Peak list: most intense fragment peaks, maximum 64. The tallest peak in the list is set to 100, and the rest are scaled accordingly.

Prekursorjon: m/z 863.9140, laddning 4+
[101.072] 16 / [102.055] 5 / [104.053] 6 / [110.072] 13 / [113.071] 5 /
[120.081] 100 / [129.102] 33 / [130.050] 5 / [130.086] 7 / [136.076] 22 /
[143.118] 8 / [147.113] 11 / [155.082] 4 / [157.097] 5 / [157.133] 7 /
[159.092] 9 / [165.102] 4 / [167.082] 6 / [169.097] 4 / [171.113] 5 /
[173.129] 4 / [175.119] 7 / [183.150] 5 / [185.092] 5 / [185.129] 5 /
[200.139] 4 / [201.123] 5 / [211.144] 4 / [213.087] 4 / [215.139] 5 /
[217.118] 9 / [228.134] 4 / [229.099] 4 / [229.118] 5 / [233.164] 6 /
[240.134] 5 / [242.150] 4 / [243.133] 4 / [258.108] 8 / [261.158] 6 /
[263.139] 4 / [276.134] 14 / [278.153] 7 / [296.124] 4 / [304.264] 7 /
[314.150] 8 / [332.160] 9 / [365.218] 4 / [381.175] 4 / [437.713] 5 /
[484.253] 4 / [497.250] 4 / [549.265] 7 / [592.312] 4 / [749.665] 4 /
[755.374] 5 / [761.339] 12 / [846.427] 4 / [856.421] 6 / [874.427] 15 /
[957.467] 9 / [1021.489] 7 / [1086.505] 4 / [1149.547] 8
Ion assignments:
101.072,imm Q
102.055,imm E
104.053,imm M
120.081,imm F
129.102,y1-H2O
130.086,y1-NH3
136.076,imm Y
143.118,int LG-CO
147.113,y1
157.097,int PS-CO
157.133,int AL-CO
167.082,int PS-H2O
171.113,int LG
173.129,int SI-CO
185.092,int PS
185.129,int AL
201.123,int SI
233.164,int LF-CO
242.150,int IQ
258.108,int QE
261.158,int LF
276.134,int FQ
278.153,y2
314.150,int PSF-H2O
332.160,int PSF
381.175,b6++
437.713,b7++
592.312,y5
755.374,y6
761.339,b6
846.427,a7
856.421,y7
874.427,b7
957.467,y8
1021.489,b8
1086.505,y9
1149.547,b9
Match: FRC[+57.0215]PEALFQPSFLGMESAGIQETTYNSIMK
Estimated confidence: probable, 90%
Modified residues: carbamidomethylation on C3; Molecular formula: C153H234N38O47S3; Calculated monoisotopic mass: 3451.6251 Da; Matched intensity: 73%; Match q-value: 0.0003; Observed mass: 3451.627 Da

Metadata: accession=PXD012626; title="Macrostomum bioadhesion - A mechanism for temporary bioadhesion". The sample originates from Macrostomum lignano. The enzyme used for digestion was trypsin. The instrument in this experiment was Q Exactive; ions were fragmented by HCD.